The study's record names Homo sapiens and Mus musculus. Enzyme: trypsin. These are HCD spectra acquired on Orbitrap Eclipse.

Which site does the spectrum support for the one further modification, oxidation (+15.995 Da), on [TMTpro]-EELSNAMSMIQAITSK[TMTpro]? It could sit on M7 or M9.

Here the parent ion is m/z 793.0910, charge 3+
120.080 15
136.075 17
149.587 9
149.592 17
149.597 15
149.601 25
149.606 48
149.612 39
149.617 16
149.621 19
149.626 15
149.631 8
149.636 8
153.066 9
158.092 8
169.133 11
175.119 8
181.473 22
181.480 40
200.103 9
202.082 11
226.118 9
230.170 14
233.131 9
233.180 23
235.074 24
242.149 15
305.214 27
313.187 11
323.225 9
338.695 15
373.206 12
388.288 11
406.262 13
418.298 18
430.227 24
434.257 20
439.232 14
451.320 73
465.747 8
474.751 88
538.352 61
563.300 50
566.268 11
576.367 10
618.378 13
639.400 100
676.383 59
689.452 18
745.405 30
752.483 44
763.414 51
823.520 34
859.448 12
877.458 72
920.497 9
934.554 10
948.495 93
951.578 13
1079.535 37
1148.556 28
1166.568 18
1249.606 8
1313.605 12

M9 is the site: [TMTpro]-EELSNAMSM[Oxidation]IQAITSK[TMTpro]. Supporting ion data: b7 at 1079.535 and b8 at 1166.568. Fit: M9, not M7.

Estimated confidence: 0.99
Peaks accounted for:
451.320  y1
538.352  y2
639.400  y3
752.483  y4
823.520  y5
951.578  y6
434.257  b1
563.300  b2
676.383  b3
763.414  b4
877.458  b5
948.495  b6
1079.535  b7
1166.568  b8
1313.605  b9
934.554  y6-NH3
745.405  b4-H2O
859.448  b5-H2O
1148.556  b8-H2O
1249.606  b9-CH4SO
406.262  a1
920.497  a6
200.103  internal QA
202.082  internal SN
235.074  internal SM[Oxidation]
242.149  internal IQ
313.187  internal IQA
373.206  internal AITS
305.214  whole tag